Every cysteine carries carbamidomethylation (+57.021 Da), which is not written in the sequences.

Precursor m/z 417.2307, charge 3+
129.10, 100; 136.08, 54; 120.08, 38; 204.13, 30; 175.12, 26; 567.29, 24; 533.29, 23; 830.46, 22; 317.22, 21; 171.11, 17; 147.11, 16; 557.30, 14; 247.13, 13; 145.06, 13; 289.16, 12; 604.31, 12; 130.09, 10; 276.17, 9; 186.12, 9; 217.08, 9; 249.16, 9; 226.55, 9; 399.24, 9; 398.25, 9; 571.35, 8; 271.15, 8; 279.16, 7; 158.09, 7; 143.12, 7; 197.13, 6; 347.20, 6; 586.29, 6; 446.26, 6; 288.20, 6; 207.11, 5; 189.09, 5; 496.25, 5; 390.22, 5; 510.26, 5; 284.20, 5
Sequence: GSFKPSLSEIGK
P(correct): 0.99
Alternatives: none in contention
Elemental formula: C56H92N14O18; Calculated monoisotopic mass: 1248.6714 Da; Cleavages seen: 8 of 11; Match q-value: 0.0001; From protein: Uncharacterized protein (Ferpe_0777, H9UBK1); Location: 74-85; Order not fixed by the main ion series: G1-S2, F3-K4, P5-S6
Peak annotations: y1-H2O at 129.10, F immonium at 120.08, y2 at 204.13, y5 at 533.29, y8 at 830.46, y3 at 317.22, y1 at 147.11, b2 at 145.06, b6 at 604.31, y1-NH3 at 130.09, y2-H2O at 186.12, y4 at 446.26

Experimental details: The material is from Fervidobacterium pennivorans DSM 9078. Sample conditions: strain: DSM 9078; genome: CP003260. Protein cleavage by trypsin. Instrument | Orbitrap Exploris 480.